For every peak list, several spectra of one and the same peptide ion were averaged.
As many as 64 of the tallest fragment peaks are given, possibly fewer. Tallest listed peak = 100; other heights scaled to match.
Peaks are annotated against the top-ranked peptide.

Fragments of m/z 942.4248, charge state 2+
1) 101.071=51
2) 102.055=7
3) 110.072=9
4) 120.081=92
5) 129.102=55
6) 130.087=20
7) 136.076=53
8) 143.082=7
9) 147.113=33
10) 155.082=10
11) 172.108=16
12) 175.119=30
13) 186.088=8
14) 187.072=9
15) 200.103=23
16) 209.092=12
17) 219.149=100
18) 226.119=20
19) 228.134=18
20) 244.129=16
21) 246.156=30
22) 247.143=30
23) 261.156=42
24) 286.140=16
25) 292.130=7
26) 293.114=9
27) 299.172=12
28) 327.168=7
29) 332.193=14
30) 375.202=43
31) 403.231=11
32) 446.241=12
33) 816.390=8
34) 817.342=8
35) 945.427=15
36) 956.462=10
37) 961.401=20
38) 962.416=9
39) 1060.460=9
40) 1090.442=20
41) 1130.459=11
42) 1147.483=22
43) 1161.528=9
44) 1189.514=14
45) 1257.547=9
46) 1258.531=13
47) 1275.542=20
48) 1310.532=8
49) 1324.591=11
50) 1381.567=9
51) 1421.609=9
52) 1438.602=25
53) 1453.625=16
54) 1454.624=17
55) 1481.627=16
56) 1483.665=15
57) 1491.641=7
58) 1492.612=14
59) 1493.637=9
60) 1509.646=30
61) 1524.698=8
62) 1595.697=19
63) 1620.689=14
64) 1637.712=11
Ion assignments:
| m/z | ion |
|---|---|
| 147.113 | y1 +K |
| 261.156 | y2 +N |
| 332.193 | y3 +A |
| 403.231 | y4 +A |
| 1060.460 | y9 |
| 1147.483 | y10 +S |
| 1275.542 | y11 +Q |
| 1438.602 | y12 +Y |
| 1509.646 | y13 +A |
| 1637.712 | y14 +Q |
| 247.143 | b2 +FV |
| 375.202 | b3 +Q |
| 446.241 | b4 +A |
| 961.401 | b8 |
| 1090.442 | b9 +E |
| 1189.514 | b10 +V |
| 1481.627 | b12 +YE |
| 129.102 | y1-H2O |
| 130.087 | y1-NH3 |
| 244.129 | y2-NH3 |
| 1130.459 | y10-NH3 |
| 1257.547 | y11-H2O |
| 1258.531 | y11-NH3 |
| 1491.641 | y13-H2O |
| 1492.612 | y13-NH3 |
| 1620.689 | y14-NH3 |
| 219.149 | a2 |
| 1161.528 | a10 |
| 1453.625 | a12 |
| 143.082 | internal AA |
| 172.108 | internal QA-CO |
| 186.088 | internal AN |
| 200.103 | internal QA |
| 228.134 | internal VQ |
| 292.130 | internal YQ |
| 293.114 | internal YE |
| 299.172 | internal VQA |
| 101.071 | imm. Q |
| 102.055 | imm. E |
| 120.081 | imm. F |
| 136.076 | imm. Y |
| 962.416 | b8 M+1 |
| 1454.624 | a12 M+1 |
| 1493.637 | y13-NH3 M+1 |
Suggested sequence: FVQAYQSDEVYEAANK with a sodium ion in place of a proton (+21.982 Da) (unlocalised) (secure, 99%)
Protein: D-methionine-binding lipoprotein MetQ (metQ, P28635)
Position in protein: 246-261
Organism: Escherichia coli

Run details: Species: Escherichia coli. Fragmentation method: HCD.